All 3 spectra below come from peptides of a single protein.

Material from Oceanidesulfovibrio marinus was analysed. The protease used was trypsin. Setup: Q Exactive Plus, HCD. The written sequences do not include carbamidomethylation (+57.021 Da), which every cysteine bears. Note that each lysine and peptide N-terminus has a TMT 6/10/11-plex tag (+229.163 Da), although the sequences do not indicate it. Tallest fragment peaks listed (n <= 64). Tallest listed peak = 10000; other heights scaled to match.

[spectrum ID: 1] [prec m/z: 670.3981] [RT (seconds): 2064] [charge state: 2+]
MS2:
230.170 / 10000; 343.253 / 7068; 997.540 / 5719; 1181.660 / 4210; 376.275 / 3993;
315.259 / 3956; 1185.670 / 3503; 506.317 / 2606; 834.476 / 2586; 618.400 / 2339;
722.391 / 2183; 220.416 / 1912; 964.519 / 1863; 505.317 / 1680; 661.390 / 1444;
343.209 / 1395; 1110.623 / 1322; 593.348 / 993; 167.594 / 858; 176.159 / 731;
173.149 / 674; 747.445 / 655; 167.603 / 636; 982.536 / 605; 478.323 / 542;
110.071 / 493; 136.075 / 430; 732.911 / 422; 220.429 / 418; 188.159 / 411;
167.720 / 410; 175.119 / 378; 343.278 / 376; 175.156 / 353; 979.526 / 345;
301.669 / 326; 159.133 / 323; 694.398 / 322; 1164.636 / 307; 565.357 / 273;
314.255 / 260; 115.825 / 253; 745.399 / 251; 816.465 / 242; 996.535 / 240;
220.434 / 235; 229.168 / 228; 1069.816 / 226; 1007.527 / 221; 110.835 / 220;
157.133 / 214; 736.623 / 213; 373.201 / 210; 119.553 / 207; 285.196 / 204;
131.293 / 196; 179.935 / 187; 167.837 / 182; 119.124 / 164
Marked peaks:
136.075	Imm-Y
230.170	tag ion
315.259	a1
343.253	b1
376.275	y1
478.323	a2
505.317	y2
506.317	b2
565.357	a3
593.348	b3
618.400	y3
661.390	prec-H2O++
694.398	a4
722.391	b4
747.445	y4
816.465	y5-H2O
834.476	y5
964.519	b6
979.526	y6-H2O
997.540	y6
Peptide call: IYSELEK [99%]

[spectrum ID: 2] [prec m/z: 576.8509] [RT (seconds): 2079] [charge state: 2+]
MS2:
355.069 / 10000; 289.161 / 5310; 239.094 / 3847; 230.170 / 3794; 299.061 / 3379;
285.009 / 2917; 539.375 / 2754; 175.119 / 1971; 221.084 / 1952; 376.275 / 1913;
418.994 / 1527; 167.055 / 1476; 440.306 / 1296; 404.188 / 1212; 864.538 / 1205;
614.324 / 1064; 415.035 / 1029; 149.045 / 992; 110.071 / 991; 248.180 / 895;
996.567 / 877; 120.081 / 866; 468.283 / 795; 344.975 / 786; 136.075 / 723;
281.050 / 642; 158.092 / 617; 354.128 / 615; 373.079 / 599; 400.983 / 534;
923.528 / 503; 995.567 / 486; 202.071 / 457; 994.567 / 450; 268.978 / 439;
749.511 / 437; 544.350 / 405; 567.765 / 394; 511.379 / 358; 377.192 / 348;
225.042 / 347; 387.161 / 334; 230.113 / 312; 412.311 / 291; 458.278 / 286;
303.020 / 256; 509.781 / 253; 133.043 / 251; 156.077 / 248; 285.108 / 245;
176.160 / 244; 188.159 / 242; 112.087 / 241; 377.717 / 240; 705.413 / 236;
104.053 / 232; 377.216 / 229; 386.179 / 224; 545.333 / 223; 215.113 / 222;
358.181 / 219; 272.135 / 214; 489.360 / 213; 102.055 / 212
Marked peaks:
112.087	Imm-R-NH3
158.092	y1-NH3
175.119	y1
215.113	y2-NH3
230.170	tag ion
272.135	y3-NH3
289.161	y3
386.179	y4-H2O
387.161	y4-NH3
404.188	y4
412.311	a2
440.306	b2
511.379	a3
539.375	b3
614.324	y6
749.511	b5
864.538	b6
Peptide call: PLVPLDGGR [99%]

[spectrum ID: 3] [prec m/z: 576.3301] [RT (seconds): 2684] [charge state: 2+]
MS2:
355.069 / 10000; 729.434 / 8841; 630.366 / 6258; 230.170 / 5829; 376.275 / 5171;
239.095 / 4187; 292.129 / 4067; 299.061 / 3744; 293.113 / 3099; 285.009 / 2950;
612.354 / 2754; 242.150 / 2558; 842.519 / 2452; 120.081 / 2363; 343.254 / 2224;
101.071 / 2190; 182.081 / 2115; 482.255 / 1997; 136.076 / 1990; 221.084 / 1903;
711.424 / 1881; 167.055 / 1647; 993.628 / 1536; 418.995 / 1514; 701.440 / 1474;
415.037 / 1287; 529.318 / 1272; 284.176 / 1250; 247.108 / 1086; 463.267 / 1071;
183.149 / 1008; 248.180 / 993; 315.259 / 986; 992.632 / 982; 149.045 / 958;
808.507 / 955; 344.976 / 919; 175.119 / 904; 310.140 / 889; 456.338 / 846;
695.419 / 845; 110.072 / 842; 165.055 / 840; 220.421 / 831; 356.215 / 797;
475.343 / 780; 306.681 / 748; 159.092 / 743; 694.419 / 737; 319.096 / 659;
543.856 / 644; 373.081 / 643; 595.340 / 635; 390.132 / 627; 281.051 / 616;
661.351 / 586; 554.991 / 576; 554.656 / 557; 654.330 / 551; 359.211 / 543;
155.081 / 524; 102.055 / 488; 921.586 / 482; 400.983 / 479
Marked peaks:
101.071	Imm-Q
102.055	Imm-E
136.076	Imm-Y
182.081	y1
230.170	tag ion
292.129	y2-H2O
293.113	y2-NH3
310.140	y2
359.211	b1
529.318	b3
612.354	b4-H2O
630.366	b4
701.440	a5
711.424	b5-H2O
729.434	b5
842.519	b6
Peptide call: EGLTVLQY [99%]

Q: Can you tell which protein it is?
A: DNA-directed RNA polymerase subunit beta' (rpoC, A0A6P1ZI03).

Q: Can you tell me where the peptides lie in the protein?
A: PLVPLDGGR (257-265), IYSELEK (387-393), EGLTVLQY (759-766).

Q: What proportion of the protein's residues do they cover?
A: They account for 24 of the protein's 1384 residues (2%).